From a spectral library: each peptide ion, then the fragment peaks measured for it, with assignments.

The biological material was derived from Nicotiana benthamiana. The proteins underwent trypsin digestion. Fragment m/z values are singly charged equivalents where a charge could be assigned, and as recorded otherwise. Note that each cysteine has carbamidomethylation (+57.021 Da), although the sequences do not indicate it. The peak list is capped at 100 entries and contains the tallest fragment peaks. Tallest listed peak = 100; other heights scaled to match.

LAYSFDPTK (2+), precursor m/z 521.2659
moz=102.05 | rel_int=13; moz=110.07 | rel_int=9; moz=120.08 | rel_int=100 | annotation=F immonium; moz=128.11 | rel_int=5; moz=129.07 | rel_int=5; moz=129.10 | rel_int=38 | annotation=y1-H2O;
moz=130.09 | rel_int=14 | annotation=y1-NH3; moz=136.08 | rel_int=60 | annotation=Y immonium; moz=143.08 | rel_int=5; moz=143.12 | rel_int=10; moz=147.11 | rel_int=34 | annotation=y1; moz=149.04 | rel_int=15;
moz=157.13 | rel_int=69 | annotation=a2; moz=161.09 | rel_int=21; moz=167.06 | rel_int=7; moz=169.10 | rel_int=4; moz=169.13 | rel_int=9; moz=171.11 | rel_int=8;
moz=173.13 | rel_int=4; moz=175.12 | rel_int=26; moz=177.10 | rel_int=6; moz=185.13 | rel_int=68 | annotation=b2; moz=185.16 | rel_int=9; moz=187.14 | rel_int=7;
moz=189.09 | rel_int=13; moz=197.13 | rel_int=17; moz=199.18 | rel_int=5; moz=200.14 | rel_int=8; moz=201.09 | rel_int=7; moz=201.12 | rel_int=10;
moz=207.11 | rel_int=7; moz=213.16 | rel_int=5; moz=215.14 | rel_int=13; moz=218.15 | rel_int=5; moz=219.15 | rel_int=52; moz=223.06 | rel_int=8;
moz=223.11 | rel_int=5; moz=226.16 | rel_int=6; moz=228.13 | rel_int=12; moz=229.12 | rel_int=7; moz=244.17 | rel_int=67; moz=247.14 | rel_int=19;
moz=249.12 | rel_int=6; moz=281.05 | rel_int=15; moz=283.05 | rel_int=11; moz=283.14 | rel_int=6; moz=294.18 | rel_int=11; moz=299.06 | rel_int=41;
moz=301.06 | rel_int=32; moz=314.17 | rel_int=25; moz=345.21 | rel_int=40 | annotation=y3; moz=346.97 | rel_int=7; moz=361.03 | rel_int=5; moz=371.19 | rel_int=6;
moz=376.19 | rel_int=9; moz=417.03 | rel_int=20; moz=418.20 | rel_int=17; moz=430.23 | rel_int=12; moz=460.24 | rel_int=6 | annotation=y4; moz=472.25 | rel_int=6;
moz=483.27 | rel_int=10; moz=498.29 | rel_int=5; moz=517.27 | rel_int=19; moz=530.30 | rel_int=6; moz=543.31 | rel_int=13; moz=561.28 | rel_int=5;
moz=577.27 | rel_int=8; moz=607.31 | rel_int=11 | annotation=y5; moz=614.35 | rel_int=38; moz=664.34 | rel_int=8; moz=665.34 | rel_int=26; moz=672.40 | rel_int=5;
moz=690.32 | rel_int=10; moz=694.34 | rel_int=35 | annotation=y6; moz=701.39 | rel_int=7; moz=706.31 | rel_int=20; moz=717.37 | rel_int=6; moz=727.44 | rel_int=20;
moz=730.42 | rel_int=8; moz=733.35 | rel_int=5; moz=776.37 | rel_int=7 | annotation=b7-H2O; moz=793.38 | rel_int=19; moz=794.39 | rel_int=75; moz=801.46 | rel_int=5;
moz=814.48 | rel_int=5; moz=830.46 | rel_int=9; moz=846.44 | rel_int=6; moz=853.38 | rel_int=31; moz=856.48 | rel_int=17; moz=857.40 | rel_int=56 | annotation=y7;
moz=893.45 | rel_int=11; moz=927.51 | rel_int=12; moz=928.43 | rel_int=18 | annotation=y8; moz=940.42 | rel_int=6; moz=941.52 | rel_int=6; moz=1317.68 | rel_int=6;
moz=1400.63 | rel_int=5; moz=1418.65 | rel_int=23; moz=1430.64 | rel_int=14; moz=1448.66 | rel_int=35
Confidence: very likely
Next best: LAYSFDTPK (long shot)